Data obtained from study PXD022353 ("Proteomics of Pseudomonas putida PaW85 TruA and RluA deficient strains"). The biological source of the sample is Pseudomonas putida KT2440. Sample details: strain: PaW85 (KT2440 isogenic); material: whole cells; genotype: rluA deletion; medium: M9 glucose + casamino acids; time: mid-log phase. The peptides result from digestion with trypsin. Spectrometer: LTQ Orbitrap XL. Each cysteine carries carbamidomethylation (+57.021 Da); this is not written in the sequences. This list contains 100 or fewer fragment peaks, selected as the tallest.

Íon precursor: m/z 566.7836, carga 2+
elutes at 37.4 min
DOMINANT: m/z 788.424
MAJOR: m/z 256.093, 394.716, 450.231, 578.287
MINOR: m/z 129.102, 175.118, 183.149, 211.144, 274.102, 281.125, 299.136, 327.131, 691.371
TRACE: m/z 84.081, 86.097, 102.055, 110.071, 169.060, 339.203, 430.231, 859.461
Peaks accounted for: y1 = 175.118 | y4 = 450.231 | y5 = 578.287 | y6 = 691.371 | y7 = 788.424 | y7++ = 394.716 | y8 = 859.461 | y8++ = 430.231 | b3 = 274.102 | b2-H2O = 169.060 | b3-H2O = 256.093 | b4-H2O = 327.131 | a1 = 102.055 | int. PL-CO = 183.149 | int. PL = 211.144 | int. PLQ = 339.203 | L/I immonium = 86.097
Peptide candidates:
  EGSAPLQSTSR [0.99]
Modified residues: none | Chemical formula: C45H77N15O19 | Bonds covered: 6 of 10 | Taxon: Pseudomonas putida | Precursor neutral mass: 1131.553 Da | Order not shown by the fragments: E1-S3, S8-S10